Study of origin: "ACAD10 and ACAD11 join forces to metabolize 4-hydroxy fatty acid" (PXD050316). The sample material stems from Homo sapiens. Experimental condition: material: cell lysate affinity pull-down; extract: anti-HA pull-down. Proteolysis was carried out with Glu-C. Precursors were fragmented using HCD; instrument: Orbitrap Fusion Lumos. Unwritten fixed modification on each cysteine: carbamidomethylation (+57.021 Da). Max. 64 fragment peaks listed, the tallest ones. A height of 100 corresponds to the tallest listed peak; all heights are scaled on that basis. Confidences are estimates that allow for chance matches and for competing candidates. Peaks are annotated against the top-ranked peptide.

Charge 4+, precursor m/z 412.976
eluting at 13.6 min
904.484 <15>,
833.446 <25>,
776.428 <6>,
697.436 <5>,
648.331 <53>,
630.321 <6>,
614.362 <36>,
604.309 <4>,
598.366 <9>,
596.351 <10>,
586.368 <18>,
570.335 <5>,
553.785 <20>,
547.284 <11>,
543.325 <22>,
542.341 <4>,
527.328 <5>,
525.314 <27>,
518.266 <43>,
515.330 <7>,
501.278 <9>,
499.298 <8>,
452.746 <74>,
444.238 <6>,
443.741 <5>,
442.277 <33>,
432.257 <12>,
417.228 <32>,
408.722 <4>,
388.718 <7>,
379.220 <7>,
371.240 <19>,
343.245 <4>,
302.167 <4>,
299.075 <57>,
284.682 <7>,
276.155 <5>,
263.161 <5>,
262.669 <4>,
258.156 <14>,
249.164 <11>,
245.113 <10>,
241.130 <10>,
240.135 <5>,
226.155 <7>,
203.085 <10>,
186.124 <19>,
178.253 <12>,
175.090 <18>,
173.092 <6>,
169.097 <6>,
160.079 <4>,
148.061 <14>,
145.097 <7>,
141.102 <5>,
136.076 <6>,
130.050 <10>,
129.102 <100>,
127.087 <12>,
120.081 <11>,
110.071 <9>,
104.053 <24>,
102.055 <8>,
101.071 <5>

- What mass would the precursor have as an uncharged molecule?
  By the relation M = (m/z − 1.00728) × 4, M is 1647.875 Da.

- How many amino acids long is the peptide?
  Residue count: 15.

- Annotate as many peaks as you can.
  E immonium at 102.055 | M immonium at 104.053 | y1-H2O+ at 130.050 | AT-CO internal at 145.097 | y1+ at 148.061 | AT internal at 173.092 | AM-CO internal at 175.090 | b3++ at 186.124 | AM internal at 203.085 | b2-NH3+ at 241.130 | b2+ at 258.156 | b5-H2O++ at 263.161 | y2+ at 276.155 | y8+++ at 302.167 | a3+ at 343.245 | b3+ at 371.240 | y6++ at 388.718 | b8++ at 408.722 | y7++ at 417.228 | y3+ at 432.257 | b4+ at 442.277 | y8-H2O++ at 443.741 | y8++ at 452.746 | b10++ at 501.278 | a5+ at 515.330 | y9++ at 518.266 | b5-H2O+ at 525.314 | b5+ at 543.325 | y4+ at 547.284 | y10++ at 553.785 | a6+ at 586.368 | b6-H2O+ at 596.351 | y11++ at 604.309 | b6+ at 614.362 | y5-H2O+ at 630.321 | y5+ at 648.331 | y6+ at 776.428 | y7+ at 833.446 | y8+ at 904.484

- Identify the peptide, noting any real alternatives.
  {"TRLATAMAGKTDRKE": "very high, 99%"}

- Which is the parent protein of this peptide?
  Protein SDA1 homolog (SDAD1, Q9NVU7), residues 612 to 626.

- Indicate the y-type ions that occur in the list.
  y1, y2, y3, y4, y5, y6, y7, y8, y9, y10 and y11.

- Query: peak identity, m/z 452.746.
  m/z 452.746 is assigned as y8++, that is, the last 8 residues (AGKTDRKE), charge 2+.

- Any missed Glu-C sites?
  The peptide contains none.